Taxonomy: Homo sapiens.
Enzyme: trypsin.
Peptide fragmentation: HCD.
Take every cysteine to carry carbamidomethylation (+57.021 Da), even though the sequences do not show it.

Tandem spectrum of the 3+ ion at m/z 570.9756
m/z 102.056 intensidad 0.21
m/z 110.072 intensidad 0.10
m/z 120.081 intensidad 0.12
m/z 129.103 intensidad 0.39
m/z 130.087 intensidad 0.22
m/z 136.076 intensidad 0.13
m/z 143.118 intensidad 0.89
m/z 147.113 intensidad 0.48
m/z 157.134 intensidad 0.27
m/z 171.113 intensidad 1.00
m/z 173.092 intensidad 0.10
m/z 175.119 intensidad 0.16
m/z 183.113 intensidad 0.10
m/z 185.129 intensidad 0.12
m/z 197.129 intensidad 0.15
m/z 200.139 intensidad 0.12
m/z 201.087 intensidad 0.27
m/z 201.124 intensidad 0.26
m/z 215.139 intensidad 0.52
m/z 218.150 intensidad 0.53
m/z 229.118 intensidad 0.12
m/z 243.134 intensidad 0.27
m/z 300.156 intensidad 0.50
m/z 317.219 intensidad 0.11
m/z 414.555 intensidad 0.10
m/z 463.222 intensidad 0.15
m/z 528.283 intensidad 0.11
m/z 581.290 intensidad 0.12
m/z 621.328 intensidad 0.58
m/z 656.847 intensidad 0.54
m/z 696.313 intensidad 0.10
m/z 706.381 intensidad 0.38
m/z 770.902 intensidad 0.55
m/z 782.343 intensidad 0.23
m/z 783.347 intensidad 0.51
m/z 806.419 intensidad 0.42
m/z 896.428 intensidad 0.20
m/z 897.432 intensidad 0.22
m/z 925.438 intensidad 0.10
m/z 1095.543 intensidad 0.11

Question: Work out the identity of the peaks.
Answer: 147.11 y1 +K, 218.15 y2 +A, 317.22 y3 +V, 621.33 y11^2+, 656.85 y12^2+ +A, 706.38 y13^2+ +V, 770.90 y14^2+ +E, 806.42 y15^2+ +A, 171.11 b2 +VA, 300.16 b3 +E, 129.10 y1-H2O, 130.09 y1-NH3, 200.14 y2-H2O, 201.12 y2-NH3, 143.12 a2, 173.09 int AE-CO, 201.09 int AE, 229.12 int EV, 102.06 immonium E

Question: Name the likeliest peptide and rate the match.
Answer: VAEVAPEERENVAVAK [secure, 99%]

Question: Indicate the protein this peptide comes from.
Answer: Splicing regulator SDE2 (SDE2, Q6IQ49), residues 354 to 369.